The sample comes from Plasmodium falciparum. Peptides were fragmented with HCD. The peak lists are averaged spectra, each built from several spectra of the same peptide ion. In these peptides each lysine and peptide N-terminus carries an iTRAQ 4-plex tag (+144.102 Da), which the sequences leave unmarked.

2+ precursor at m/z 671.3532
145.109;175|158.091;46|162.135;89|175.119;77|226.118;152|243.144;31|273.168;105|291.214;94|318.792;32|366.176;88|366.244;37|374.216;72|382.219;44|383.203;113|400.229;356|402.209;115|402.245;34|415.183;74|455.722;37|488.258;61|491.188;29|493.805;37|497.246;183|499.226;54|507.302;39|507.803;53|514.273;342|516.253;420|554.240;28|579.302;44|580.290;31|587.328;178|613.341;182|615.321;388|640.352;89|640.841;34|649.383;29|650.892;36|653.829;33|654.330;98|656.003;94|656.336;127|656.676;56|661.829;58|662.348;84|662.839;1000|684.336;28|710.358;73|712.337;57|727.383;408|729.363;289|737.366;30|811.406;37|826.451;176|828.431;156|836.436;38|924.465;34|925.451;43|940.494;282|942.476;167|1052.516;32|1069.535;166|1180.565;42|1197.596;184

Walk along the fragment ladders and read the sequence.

A neutral mass of 1340.692 Da follows from the precursor at m/z 671.3532 with charge 2+.

We read the y series from the C-terminus, starting from water plus a proton (19.018):
y1 175.119: +156.101 = R
y3 400.229: +225.110 = possibly P + Q
y4 514.273: +114.044 = N
y5 613.341: +99.068 = V
y6 727.383: +114.042 = N
y7 826.451: +99.068 = V
y8 940.494: +114.043 = N
y9 1069.535: +129.041 = E
From the end of the y ladder to the whole peptide (MH+): 272.16 = Q with the terminal +144.10

From a start of one proton (1.007), the b ions read from the N-terminal end:
b1 273.168: +272.161 = Q with the terminal +144.10
b2 402.209: +129.041 = E
b3 516.253: +114.044 = N
b4 615.321: +99.068 = V
b5 729.363: +114.042 = N
b6 828.431: +99.068 = V
b7 942.476: +114.045 = N
End of the b ladder to MH+ - H2O: 381.21 = an unread stretch

The steps fix QENVNVN<gap 225.110>R, where a mass stands for residues that they leave open.

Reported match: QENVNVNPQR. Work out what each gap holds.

225.110 Da is PQ, whose residues add up to 225.111.
Calculated mass 1340.692 Da; observed 1340.692 Da.

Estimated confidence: very strong, 99%
Explained peaks:
ion	m/z
precursor-NH3^2	662.839
b3	516.253
y6	727.383
b4	615.321
y3	400.229
y4	514.273
b5	729.363
y8	940.494
y4-NH3	497.246
y5	613.341
a4	587.328
y7	826.451
intact tag	145.109
b7	942.476
y9	1069.535
b6	828.431
internal PQ	226.118
b2	402.209
y3-NH3	383.203
b1	273.168
precursor-H2O^2	662.348
y1	175.119
y6-NH3	710.358
a2	374.216
a3	488.258
b5-NH3	712.337
b3-NH3	499.226
y1-NH3	158.091
y3-H2O	382.219
b7-NH3	925.451
b6-NH3	811.406
b7-H2O	924.465
y9-NH3	1052.516